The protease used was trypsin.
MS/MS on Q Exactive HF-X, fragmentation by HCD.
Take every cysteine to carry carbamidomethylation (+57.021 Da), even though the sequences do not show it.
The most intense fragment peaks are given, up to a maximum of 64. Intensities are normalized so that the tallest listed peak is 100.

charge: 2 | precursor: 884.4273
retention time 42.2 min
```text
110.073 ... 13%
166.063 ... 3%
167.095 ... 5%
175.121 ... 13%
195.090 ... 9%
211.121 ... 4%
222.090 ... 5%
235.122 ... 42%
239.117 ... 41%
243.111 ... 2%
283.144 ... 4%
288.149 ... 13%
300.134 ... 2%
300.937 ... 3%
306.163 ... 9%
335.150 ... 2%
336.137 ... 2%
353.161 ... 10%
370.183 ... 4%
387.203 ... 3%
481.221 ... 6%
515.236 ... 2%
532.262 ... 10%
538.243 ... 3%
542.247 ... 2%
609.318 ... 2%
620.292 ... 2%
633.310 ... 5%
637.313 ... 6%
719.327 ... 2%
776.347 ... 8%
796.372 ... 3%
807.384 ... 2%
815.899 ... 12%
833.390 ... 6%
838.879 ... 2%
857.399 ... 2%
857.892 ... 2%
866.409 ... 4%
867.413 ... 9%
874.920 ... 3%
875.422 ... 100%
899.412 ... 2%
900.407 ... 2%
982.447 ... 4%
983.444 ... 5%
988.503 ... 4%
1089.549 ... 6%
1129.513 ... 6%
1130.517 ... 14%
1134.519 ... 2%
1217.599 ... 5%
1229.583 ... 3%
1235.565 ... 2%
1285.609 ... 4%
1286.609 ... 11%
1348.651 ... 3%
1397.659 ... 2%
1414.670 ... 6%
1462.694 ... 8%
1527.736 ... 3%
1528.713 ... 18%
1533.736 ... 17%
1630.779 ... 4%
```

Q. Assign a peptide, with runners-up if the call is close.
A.
1. HPANMQTIVGSMNPDR - 99%

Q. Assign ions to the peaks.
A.
875.422,parent-H2O++
235.122,b(2)
1533.736,y(14)
288.149,b(3)-H2O
110.073,H immonium
175.121,y(1)
815.899,y(15)++
306.163,b(3)
1462.694,y(13)
776.347,y(7)
1089.549,y(10)
1217.599,y(11)
1630.779,y(15)
283.144,internal-PAN
988.503,y(9)
387.203,y(3)
1348.651,y(12)
807.384,y(15)-NH3++
857.399,y(8)-H2O
542.247,internal-PANMQ
719.327,y(6)

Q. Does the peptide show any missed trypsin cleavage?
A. Zero.

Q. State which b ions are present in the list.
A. b2 and b3.

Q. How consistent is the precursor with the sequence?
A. The calculated m/z comes out at 884.4169, for an error of +11.8 ppm.